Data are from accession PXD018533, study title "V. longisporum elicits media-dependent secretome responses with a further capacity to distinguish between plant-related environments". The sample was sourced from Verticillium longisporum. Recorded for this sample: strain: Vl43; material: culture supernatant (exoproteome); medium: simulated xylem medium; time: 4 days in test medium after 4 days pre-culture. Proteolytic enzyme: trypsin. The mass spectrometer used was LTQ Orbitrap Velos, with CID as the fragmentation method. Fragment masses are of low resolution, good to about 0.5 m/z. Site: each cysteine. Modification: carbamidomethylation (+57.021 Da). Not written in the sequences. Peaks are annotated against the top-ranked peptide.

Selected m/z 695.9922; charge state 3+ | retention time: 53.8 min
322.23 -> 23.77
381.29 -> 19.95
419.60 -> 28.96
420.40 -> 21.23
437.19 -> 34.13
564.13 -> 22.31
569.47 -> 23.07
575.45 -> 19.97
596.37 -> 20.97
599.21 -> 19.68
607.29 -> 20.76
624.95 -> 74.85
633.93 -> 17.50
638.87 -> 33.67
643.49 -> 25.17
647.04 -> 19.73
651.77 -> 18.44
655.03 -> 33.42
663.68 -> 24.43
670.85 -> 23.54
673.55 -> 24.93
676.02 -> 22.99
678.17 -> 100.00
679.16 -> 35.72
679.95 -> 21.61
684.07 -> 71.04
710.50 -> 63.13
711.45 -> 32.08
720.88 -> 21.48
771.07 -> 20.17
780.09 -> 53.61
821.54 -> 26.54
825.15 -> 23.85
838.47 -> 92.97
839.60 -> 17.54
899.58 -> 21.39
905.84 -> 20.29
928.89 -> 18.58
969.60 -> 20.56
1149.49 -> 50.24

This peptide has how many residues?
Residues: 17.

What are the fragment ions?
322.23,y_2 +FR
710.50,y_5 +CID
838.47,y_6 +Q
607.29,y_9^2 +EFV
771.07,y_12^2 +TPE
1149.49,b_10
575.45,b_10^2
624.95,b_11^2 +V
381.29,b_4-18
437.19,y_3 or b_8^2
711.45,y_5 13C
839.60,y_6 13C

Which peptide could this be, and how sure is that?
IVADM[Oxidation]TPEEFVQCIDFR, 0.99

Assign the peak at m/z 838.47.
m/z 838.47: y_6, the last 6 residues (QCIDFR), charge 1+.

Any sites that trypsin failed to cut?
No, none.

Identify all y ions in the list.
y2, y5, y6, y9 and y12.